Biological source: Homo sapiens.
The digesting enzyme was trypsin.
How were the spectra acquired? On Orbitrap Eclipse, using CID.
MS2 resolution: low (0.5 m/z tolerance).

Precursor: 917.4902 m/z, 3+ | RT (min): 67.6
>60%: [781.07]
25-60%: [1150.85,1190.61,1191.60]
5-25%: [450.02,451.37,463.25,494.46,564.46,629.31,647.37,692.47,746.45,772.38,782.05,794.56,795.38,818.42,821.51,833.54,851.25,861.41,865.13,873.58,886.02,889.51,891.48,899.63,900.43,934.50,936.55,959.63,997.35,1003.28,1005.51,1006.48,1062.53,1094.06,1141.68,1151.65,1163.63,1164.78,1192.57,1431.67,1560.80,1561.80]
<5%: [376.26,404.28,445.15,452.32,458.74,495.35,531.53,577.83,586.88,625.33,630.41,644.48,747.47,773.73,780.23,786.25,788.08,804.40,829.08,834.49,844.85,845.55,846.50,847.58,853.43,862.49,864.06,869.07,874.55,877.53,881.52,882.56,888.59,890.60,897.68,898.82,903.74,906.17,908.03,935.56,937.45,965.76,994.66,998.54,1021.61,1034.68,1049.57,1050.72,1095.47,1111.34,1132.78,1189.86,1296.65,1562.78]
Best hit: (+304.21)-ASPSVSTAGQPNWNLDEQLK(+304.21) [99%]
Modified residues: a TMTpro tag on the N-terminus and a TMTpro tag on K20
Chemical formula: C108[13C]14H194N28[15N]4O39
Calculated mass: 2749.4532 Da
Precursor error: -1.6 ppm
Matched intensity: 61%
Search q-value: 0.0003
Neutral mass: 2749.449 Da
Peak assignments: 781.07 (y10^2) | 1190.61 (b10) | 1150.85 (b19^2) | 1191.60 (b10 iso1) | 1560.80 (y10) | 873.58 (y12^2) | 451.37 (y1) | 794.56 (b13^2) | 1561.80 (y10 iso1) | 772.38 (y10-NH3^2 or y10-H2O^2) | 746.45 (b5) | 936.55 (y5) | 1005.51 (b8) | 1163.63 (y7) | 564.46 (y2) | 1003.28 (y15^2) | 934.50 (b7) | 692.47 (y3) | 833.54 (b6) | 959.63 (y14^2) | 1094.06 (b18^2) | 821.51 (y4) | 1164.78 (y7 iso1) | 629.31 (b4-H2O) | 647.37 (b4) | 1006.48 (b8 iso1) | 463.25 (b2) | 1062.53 (b9) | 747.47 (b5 iso1) | 1049.57 (y6) | 834.49 (b6 iso1) | 937.45 (y5 iso1) | 1050.72 (y6 iso1) | 376.26 (b1) | 452.32 (y1 iso1) | 935.56 (b7 iso1)